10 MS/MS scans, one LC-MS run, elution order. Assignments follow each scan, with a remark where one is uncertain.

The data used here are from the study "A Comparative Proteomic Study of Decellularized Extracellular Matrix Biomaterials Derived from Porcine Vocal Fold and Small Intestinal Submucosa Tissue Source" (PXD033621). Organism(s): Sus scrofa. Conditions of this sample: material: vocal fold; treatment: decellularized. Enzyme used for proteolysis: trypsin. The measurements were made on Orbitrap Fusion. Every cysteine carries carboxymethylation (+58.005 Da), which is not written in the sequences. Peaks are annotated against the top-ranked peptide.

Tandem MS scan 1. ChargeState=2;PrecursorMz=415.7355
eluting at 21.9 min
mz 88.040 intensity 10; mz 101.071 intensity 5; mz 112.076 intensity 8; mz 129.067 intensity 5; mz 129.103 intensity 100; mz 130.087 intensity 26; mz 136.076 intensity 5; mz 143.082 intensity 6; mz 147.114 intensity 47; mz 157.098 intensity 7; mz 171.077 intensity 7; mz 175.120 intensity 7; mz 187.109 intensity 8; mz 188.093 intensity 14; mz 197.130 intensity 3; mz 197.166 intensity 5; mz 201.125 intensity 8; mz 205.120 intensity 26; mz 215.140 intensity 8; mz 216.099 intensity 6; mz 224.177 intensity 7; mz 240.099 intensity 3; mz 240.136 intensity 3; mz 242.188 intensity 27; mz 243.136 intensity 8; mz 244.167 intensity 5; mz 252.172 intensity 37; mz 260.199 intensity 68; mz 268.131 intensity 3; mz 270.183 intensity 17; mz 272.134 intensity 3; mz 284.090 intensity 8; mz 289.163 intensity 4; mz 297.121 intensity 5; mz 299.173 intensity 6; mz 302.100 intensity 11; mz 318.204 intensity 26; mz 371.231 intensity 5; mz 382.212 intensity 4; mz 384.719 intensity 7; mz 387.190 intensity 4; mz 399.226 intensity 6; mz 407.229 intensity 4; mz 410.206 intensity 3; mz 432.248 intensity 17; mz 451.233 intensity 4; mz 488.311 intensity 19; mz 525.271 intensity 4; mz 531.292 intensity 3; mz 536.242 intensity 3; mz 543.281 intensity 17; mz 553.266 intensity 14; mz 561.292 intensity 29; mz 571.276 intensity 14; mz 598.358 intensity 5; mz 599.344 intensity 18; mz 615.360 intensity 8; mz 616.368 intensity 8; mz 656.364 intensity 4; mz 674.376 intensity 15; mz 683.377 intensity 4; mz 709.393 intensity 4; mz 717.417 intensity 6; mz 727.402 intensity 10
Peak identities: {"147.114": "y1", "260.199": "y2", "432.248": "y4", "561.292": "y5", "674.376": "y6", "157.098": "b1", "270.183": "b2", "399.226": "b3", "571.276": "b5", "130.087": "y1-NH3", "543.281": "y5-H2O", "656.364": "y6-H2O", "252.172": "b2-H2O", "553.266": "b5-H2O", "129.103": "a1", "242.188": "a2", "371.231": "a3", "215.140": "int LE-CO", "243.136": "int LE", "284.090": "int EGD-H2O", "302.100": "int EGD", "88.040": "imm(D)"}
Plausible peptides:
1. [Formyl]-KLEGDLK (likely)

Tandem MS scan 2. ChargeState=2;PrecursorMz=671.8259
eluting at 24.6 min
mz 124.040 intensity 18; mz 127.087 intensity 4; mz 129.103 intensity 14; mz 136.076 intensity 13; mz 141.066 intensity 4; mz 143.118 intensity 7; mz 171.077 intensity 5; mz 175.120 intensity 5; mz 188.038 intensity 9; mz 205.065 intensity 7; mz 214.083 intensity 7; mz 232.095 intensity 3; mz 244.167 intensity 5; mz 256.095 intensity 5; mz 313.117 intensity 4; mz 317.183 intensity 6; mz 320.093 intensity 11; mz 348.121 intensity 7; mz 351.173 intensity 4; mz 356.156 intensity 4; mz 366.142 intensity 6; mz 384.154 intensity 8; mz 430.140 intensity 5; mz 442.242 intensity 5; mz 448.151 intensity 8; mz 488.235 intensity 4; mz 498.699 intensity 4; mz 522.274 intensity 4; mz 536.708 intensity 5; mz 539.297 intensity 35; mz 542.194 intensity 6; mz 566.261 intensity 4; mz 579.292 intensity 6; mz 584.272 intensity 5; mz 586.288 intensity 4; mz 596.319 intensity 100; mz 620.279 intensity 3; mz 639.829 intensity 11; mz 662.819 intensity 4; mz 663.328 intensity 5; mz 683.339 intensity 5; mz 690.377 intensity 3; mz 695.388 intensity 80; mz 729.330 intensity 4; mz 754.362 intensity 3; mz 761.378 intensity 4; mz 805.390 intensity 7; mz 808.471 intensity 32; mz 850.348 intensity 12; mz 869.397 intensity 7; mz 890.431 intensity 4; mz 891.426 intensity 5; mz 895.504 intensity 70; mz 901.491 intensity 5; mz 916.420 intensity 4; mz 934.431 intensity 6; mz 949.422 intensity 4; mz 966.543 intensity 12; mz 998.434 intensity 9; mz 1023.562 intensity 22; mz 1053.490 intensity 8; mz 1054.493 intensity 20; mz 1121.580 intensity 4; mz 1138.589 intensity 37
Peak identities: {"175.120": "y1", "442.242": "y4", "539.297": "y5", "596.319": "y6", "695.388": "y7", "808.471": "y8", "895.504": "y9", "966.543": "y10", "1023.562": "y11", "1138.589": "y12", "205.065": "b2", "320.093": "b3", "448.151": "b5", "522.274": "y5-NH3", "579.292": "y6-NH3", "141.066": "b2-CH4SO", "256.095": "b3-CH4SO", "313.117": "b4-CH4SO", "384.154": "b5-CH4SO", "430.140": "b5-H2O", "584.272": "b7-CH4SO", "683.339": "b8-CH4SO", "729.330": "b8-H2O", "639.829": "p-CH4SO 2+", "662.819": "p-H2O 2+", "171.077": "int P[Oxidation]G"}
Plausible peptides:
1. GM[Oxidation]DGASIVGPP[Oxidation]GPR (likely)

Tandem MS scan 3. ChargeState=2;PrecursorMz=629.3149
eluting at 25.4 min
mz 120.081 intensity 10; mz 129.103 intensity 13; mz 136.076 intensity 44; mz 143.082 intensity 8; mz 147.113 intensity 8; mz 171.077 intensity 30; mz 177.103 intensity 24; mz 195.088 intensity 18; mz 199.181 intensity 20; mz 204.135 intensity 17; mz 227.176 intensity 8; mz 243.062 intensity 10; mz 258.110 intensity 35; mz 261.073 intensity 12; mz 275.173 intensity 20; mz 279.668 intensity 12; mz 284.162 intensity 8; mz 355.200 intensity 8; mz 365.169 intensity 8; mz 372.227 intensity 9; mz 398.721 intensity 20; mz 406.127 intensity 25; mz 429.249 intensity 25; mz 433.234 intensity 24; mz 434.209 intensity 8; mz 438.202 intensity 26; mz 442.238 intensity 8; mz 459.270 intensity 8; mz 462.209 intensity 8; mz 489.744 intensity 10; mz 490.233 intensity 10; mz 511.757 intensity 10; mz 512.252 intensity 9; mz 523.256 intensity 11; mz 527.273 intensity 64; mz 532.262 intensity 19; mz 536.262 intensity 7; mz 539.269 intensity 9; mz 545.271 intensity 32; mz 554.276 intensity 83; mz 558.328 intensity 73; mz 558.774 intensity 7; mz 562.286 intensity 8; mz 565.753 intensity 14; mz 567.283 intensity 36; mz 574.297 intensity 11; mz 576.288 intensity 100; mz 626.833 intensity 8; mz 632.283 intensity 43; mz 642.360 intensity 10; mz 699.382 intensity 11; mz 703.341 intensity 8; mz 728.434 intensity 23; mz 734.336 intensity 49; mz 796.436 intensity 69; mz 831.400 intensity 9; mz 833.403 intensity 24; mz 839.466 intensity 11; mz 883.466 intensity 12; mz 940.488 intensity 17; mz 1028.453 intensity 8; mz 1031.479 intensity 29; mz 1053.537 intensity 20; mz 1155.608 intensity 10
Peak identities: {"147.113": "y1", "204.135": "y2", "275.173": "y3", "372.227": "y4", "429.249": "y5", "642.360": "y7", "699.382": "y8", "796.436": "y9", "398.721": "y9 2+", "883.466": "y10", "442.238": "y10 2+", "940.488": "y11", "1053.537": "y12", "527.273": "y12 2+", "129.103": "y1-H2O", "355.200": "y4-NH3", "433.234": "y10-H2O 2+", "177.103": "a2", "258.110": "int P[Oxidation]GS", "120.081": "imm(F)"}
Plausible peptides:
1. GFP[Oxidation]GSPGNVGPAGK (probable)
Elemental formula: C55H84N16O18 | Explained intensity: 32% | Taxon: Sus scrofa

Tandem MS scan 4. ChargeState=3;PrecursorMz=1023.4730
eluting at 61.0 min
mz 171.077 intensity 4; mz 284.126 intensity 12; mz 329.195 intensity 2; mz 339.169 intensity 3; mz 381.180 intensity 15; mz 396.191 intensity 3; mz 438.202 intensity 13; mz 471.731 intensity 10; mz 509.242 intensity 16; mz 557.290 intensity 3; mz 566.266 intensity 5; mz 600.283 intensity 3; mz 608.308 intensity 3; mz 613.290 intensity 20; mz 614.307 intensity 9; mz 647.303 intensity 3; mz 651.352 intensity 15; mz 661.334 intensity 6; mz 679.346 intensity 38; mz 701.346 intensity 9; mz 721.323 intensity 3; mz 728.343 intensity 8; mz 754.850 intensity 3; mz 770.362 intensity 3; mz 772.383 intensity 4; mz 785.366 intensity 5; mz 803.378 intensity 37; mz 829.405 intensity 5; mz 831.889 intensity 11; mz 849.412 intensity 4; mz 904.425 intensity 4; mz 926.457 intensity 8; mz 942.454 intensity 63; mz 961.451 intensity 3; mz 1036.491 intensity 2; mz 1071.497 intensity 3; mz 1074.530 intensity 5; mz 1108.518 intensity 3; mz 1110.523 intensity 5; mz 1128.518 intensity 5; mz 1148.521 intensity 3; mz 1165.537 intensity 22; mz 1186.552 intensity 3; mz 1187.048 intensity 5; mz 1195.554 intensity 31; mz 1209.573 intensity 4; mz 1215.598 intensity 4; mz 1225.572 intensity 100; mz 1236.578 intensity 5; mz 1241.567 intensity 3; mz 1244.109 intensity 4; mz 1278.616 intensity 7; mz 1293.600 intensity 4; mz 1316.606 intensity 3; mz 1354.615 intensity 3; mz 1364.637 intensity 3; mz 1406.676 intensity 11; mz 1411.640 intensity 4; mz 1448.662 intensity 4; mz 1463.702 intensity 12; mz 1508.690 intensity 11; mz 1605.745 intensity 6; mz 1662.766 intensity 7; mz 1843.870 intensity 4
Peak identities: {"329.195": "y3", "557.290": "y5", "614.307": "y6", "701.346": "y7", "772.383": "y8", "829.405": "y9", "942.454": "y10", "471.731": "y10 2+", "1071.497": "y11", "1128.518": "y12", "1225.572": "y13", "613.290": "y13 2+", "1354.615": "y14", "1411.640": "y15", "1508.690": "y16", "754.850": "y16 2+", "1605.745": "y17", "803.378": "y17 2+", "1662.766": "y18", "831.889": "y18 2+", "1110.523": "y23 2+", "1195.554": "y25 2+", "1364.637": "y29 2+", "608.308": "b7", "679.346": "b8", "849.412": "b10", "1074.530": "b12", "1278.616": "b14", "1406.676": "b15", "1463.702": "b16", "1843.870": "b20", "1186.552": "y25-H2O 2+", "1187.048": "y25-NH3 2+", "661.334": "b8-H2O", "651.352": "a8", "171.077": "int P[Oxidation]G", "284.126": "int PGE", "339.169": "int PP[Oxidation]GA", "381.180": "int P[Oxidation]GPP[Oxidation]", "396.191": "int P[Oxidation]GPQ", "438.202": "int P[Oxidation]GPP[Oxidation]G", "509.242": "int P[Oxidation]GPP[Oxidation]GA", "600.283": "int P[Oxidation]GPQGF"}
Plausible peptides:
1. GLP[Oxidation]GPP[Oxidation]GAP[Oxidation]GPQGFQGPPGEPGEP[Oxidation]GASGPMGPR (likely)

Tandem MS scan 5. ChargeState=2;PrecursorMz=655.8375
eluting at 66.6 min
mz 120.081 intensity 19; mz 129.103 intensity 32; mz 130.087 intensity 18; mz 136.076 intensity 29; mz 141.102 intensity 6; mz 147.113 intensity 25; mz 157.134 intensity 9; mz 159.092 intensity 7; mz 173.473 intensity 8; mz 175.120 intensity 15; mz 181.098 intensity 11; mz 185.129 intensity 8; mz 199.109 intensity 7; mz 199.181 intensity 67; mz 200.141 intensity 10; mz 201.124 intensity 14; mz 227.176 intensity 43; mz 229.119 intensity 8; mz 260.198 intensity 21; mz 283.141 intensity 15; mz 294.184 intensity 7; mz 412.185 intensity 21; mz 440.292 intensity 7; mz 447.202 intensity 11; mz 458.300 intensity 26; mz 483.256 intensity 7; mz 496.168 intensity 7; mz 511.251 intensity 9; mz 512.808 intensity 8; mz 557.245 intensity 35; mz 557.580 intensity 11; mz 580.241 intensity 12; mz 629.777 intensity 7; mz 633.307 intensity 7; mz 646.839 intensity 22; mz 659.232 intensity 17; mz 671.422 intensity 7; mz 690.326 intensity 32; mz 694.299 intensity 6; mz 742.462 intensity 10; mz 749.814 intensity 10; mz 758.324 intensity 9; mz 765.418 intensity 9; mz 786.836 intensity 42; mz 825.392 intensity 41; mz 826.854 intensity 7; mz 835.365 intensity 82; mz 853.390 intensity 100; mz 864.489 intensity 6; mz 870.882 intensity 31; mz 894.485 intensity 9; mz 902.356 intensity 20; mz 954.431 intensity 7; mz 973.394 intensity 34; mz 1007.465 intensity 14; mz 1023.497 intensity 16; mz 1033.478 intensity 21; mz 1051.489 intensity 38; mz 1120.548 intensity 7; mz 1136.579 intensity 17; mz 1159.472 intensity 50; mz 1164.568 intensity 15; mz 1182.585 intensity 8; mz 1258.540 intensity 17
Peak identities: {"147.113": "y1", "260.198": "y2", "458.300": "y4", "765.418": "y7", "864.489": "y8", "447.202": "b3", "633.307": "b5", "690.326": "b6", "853.390": "b7", "1051.489": "b9", "1164.568": "b10", "129.103": "y1-H2O", "130.087": "y1-NH3", "440.292": "y4-H2O", "1033.478": "b9-H2O", "825.392": "a7", "1023.497": "a9", "1136.579": "a10", "646.839": "p-H2O 2+", "120.081": "imm(F)", "136.076": "imm(Y)"}
Plausible peptides:
1. [Formyl]-RFDVSGYPTLK (unlikely)
2. [Formyl]-RFDVSGYPTIK (unlikely)
I/L variants: identical fragment masses.

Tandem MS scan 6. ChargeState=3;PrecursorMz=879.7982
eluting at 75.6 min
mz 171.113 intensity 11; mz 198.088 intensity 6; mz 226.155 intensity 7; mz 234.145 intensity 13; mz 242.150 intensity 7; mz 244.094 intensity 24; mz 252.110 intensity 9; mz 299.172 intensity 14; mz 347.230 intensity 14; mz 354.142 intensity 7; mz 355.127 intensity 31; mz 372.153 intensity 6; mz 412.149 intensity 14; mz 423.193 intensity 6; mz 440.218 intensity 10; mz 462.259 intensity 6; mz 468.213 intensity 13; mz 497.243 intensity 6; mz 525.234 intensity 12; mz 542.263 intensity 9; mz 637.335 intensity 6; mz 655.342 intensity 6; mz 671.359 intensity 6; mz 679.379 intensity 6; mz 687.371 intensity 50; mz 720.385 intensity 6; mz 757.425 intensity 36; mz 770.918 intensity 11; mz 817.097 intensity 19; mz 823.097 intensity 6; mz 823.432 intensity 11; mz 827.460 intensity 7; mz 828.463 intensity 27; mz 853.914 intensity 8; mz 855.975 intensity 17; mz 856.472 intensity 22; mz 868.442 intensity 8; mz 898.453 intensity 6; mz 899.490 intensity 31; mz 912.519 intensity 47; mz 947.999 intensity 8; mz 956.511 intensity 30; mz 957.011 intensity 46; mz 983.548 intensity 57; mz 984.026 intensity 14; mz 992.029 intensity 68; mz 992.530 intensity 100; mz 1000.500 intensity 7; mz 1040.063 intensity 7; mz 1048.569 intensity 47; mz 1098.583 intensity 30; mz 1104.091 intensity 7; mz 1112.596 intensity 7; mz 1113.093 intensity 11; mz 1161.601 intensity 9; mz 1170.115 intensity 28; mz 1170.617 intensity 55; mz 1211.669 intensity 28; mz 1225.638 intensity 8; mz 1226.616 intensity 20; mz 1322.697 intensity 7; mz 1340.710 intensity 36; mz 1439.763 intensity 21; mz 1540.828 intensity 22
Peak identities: {"234.145": "y2", "347.230": "y3", "462.259": "y4", "687.371": "y6", "912.519": "y8", "983.548": "y9", "1098.583": "y10", "1211.669": "y11", "1340.710": "y12", "720.385": "y13 2+", "1540.828": "y14", "770.918": "y14 2+", "827.460": "y15 2+", "855.975": "y16 2+", "899.490": "y17 2+", "956.511": "y18 2+", "992.029": "y19 2+", "1048.569": "y20 2+", "1112.596": "y21 2+", "1170.115": "y22 2+", "823.097": "y23 3+", "171.113": "b2", "299.172": "b3", "542.263": "b5", "655.342": "b6", "1322.697": "y12-H2O", "947.999": "y18-NH3 2+", "1040.063": "y20-NH3 2+", "1104.091": "y21-NH3 2+", "1161.601": "y22-NH3 2+", "1225.638": "y23-NH3 2+", "525.234": "b5-NH3", "637.335": "b6-H2O", "226.155": "int PK", "242.150": "int LQ", "244.094": "int QN[Deamidated]", "372.153": "int QN[Deamidated]Q", "679.379": "int PKPQDL", "823.432": "y23 3+ 13C", "856.472": "y16 2+ 13C", "957.011": "y18 2+ 13C", "992.530": "y19 2+ 13C", "1113.093": "y21 2+ 13C", "1170.617": "y22 2+ 13C"}
Plausible peptides:
1. GLQN[Deamidated]QIANSGLTVELDAPKPQDLSK (possible)
2. GLQNQ[Deamidated]IANSGLTVELDAPKPQDLSK (possible)
The fragments leave the site open.
Taxon: Sus scrofa

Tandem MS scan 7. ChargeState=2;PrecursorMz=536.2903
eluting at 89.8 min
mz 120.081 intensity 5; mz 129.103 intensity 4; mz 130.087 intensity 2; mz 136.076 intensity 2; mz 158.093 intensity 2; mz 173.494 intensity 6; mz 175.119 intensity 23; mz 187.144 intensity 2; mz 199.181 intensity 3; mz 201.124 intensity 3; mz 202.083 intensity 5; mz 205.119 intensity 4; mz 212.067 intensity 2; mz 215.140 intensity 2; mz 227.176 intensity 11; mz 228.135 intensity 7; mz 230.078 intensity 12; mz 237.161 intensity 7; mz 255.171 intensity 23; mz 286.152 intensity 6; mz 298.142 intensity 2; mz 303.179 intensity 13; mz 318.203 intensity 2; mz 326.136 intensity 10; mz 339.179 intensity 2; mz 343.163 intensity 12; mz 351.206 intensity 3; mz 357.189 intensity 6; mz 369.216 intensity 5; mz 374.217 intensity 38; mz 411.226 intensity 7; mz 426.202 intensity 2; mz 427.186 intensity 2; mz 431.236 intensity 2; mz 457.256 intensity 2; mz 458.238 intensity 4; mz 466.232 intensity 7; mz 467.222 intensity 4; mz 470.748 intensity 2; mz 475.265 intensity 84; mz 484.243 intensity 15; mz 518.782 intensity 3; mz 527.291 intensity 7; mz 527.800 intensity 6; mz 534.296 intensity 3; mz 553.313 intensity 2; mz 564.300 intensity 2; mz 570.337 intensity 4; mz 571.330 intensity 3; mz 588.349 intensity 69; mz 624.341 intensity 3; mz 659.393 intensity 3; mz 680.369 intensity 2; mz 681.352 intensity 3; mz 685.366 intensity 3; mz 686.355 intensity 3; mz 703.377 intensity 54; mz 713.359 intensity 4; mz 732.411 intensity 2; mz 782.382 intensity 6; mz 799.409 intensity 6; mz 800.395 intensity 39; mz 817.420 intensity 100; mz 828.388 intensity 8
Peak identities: {"175.119": "y1", "303.179": "y2", "374.217": "y3", "475.265": "y4", "588.349": "y5", "703.377": "y6", "817.420": "y7", "255.171": "b2", "369.216": "b3", "484.243": "b4", "158.093": "y1-NH3", "286.152": "y2-NH3", "357.189": "y3-NH3", "457.256": "y4-H2O", "458.238": "y4-NH3", "570.337": "y5-H2O", "685.366": "y6-H2O", "686.355": "y6-NH3", "799.409": "y7-H2O", "800.395": "y7-NH3", "237.161": "b2-H2O", "351.206": "b3-H2O", "466.232": "b4-H2O", "680.369": "b6-H2O", "681.352": "b6-NH3", "227.176": "a2", "527.291": "p-H2O 2+", "187.144": "int LT-CO", "202.083": "int ND-CO", "215.140": "int LT", "228.135": "int IN", "230.078": "int ND", "343.163": "int IND"}
Plausible peptides:
1. [Formyl]-LINDLTAQR (probable)
Elemental formula: C45H78N14O16 | Explained intensity: 84%

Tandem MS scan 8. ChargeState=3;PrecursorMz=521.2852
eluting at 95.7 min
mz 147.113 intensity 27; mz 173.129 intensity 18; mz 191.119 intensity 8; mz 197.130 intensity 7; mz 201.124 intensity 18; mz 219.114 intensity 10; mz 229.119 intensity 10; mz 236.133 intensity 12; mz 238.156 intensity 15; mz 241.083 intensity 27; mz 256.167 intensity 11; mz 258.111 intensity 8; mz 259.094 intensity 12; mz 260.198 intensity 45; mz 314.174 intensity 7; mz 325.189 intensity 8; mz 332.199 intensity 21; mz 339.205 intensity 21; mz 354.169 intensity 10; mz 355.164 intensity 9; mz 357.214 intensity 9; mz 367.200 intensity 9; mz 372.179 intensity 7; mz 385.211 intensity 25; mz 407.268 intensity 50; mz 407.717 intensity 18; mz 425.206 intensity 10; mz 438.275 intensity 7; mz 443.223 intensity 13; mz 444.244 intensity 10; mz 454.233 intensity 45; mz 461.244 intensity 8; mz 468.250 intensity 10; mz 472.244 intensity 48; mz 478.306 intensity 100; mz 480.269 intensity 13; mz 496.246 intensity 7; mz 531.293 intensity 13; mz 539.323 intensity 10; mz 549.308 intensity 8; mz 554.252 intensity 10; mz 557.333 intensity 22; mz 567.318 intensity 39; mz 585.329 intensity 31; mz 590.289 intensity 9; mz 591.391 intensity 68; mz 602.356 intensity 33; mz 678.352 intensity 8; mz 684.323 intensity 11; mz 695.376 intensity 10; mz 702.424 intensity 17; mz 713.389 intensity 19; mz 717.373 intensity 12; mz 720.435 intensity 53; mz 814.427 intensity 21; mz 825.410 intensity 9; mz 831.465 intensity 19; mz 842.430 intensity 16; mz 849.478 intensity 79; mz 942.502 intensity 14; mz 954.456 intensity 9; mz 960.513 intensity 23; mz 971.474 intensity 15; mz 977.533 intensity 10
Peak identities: nothing assigned
Plausible peptides: no reliable match

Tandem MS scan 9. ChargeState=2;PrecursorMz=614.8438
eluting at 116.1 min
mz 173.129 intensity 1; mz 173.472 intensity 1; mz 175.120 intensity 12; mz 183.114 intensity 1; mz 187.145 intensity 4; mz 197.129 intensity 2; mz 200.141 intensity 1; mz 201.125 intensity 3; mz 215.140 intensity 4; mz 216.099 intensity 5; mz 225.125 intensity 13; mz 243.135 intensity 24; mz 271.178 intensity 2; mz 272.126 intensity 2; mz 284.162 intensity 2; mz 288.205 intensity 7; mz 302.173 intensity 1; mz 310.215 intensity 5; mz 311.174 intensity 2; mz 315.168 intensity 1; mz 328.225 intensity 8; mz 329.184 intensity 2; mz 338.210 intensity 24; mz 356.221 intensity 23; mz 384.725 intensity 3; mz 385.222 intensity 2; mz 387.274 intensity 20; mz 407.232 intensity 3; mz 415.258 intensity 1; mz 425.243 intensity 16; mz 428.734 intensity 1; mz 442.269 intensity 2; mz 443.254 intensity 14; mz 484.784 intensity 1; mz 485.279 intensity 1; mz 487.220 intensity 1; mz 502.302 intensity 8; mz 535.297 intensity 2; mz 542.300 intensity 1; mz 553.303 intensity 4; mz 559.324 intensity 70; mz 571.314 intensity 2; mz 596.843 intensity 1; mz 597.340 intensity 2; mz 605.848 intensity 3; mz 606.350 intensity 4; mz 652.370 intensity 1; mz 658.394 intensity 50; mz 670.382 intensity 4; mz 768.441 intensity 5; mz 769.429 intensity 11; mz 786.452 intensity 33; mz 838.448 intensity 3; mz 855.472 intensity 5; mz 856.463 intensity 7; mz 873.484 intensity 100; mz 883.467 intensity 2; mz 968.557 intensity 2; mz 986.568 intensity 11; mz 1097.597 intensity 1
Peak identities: {"175.120": "y1", "288.205": "y2", "387.274": "y3", "502.302": "y4", "559.324": "y5", "658.394": "y6", "786.452": "y7", "873.484": "y8", "986.568": "y9", "243.135": "b2", "356.221": "b3", "443.254": "b4", "571.314": "b5", "670.382": "b6", "271.178": "y2-NH3", "485.279": "y4-NH3", "542.300": "y5-NH3", "768.441": "y7-H2O", "769.429": "y7-NH3", "384.725": "y7-H2O 2+", "855.472": "y8-H2O", "856.463": "y8-NH3", "428.734": "y8-NH3 2+", "968.557": "y9-H2O", "484.784": "y9-H2O 2+", "225.125": "b2-H2O", "338.210": "b3-H2O", "425.243": "b4-H2O", "553.303": "b5-H2O", "652.370": "b6-H2O", "215.140": "a2", "328.225": "a3", "415.258": "a4", "605.848": "p-H2O 2+", "173.129": "int LS-CO", "183.114": "int LS-H2O", "201.125": "int LS", "216.099": "int SQ", "272.126": "int VGD", "284.162": "int TLS-H2O", "302.173": "int TLS", "311.174": "int LSQ-H2O", "315.168": "int SQV", "329.184": "int LSQ", "606.350": "p-H2O 2+ 13C"}
Plausible peptides:
1. [Formyl]-ITLSQVGDVLR (probable)
Elemental formula: C53H93N15O18 | Explained intensity: 94%

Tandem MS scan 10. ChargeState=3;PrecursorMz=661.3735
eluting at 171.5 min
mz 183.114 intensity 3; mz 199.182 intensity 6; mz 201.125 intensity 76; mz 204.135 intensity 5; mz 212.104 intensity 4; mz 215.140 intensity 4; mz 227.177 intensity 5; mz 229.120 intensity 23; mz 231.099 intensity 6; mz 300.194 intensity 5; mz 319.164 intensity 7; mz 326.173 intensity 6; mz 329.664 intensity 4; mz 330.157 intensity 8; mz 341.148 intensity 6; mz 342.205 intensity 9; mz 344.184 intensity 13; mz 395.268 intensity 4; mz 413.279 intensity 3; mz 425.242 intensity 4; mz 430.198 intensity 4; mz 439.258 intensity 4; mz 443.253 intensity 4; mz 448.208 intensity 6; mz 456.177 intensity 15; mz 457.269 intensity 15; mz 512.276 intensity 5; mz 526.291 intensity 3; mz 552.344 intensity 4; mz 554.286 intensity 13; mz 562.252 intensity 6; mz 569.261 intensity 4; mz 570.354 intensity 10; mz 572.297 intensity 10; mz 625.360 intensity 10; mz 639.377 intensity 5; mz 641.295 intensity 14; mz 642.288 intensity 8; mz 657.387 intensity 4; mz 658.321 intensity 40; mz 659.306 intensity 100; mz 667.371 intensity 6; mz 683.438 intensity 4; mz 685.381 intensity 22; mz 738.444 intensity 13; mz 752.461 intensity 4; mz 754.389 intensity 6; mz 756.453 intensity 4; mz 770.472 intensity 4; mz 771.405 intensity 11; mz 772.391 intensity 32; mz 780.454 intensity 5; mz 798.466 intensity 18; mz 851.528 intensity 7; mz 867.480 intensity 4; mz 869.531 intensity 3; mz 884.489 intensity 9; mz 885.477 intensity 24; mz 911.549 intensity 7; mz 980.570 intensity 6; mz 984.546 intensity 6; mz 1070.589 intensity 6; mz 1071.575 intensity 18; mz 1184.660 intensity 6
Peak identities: {"204.135": "y2", "319.164": "y3", "448.208": "y4", "562.252": "y5", "659.306": "y6", "330.157": "y6 2+", "772.391": "y7", "885.477": "y8", "984.546": "y9", "1071.575": "y10", "1184.660": "y11", "229.120": "b2", "342.205": "b3", "443.253": "b4", "572.297": "b5", "685.381": "b6", "798.466": "b7", "911.549": "b8", "430.198": "y4-H2O", "641.295": "y6-H2O", "425.242": "b4-H2O", "554.286": "b5-H2O", "667.371": "b6-H2O", "780.454": "b7-H2O", "980.570": "b9-H2O", "201.125": "a2", "657.387": "a6", "770.472": "a7", "199.182": "int II-CO", "212.104": "int PN", "215.140": "int IT", "227.177": "int II", "231.099": "int TE", "300.194": "int ISV", "326.173": "int ITE-H2O", "341.148": "int PNE", "344.184": "int ITE", "413.279": "int LISV", "456.177": "int PNEN[Deamidated]", "457.269": "int IITE"}
Plausible peptides:
1. DIITEILISVLLPNEN[Deamidated]GK (confident)
Elemental formula: C89H152N20O30 | Explained intensity: 75% | Taxon: Sus scrofa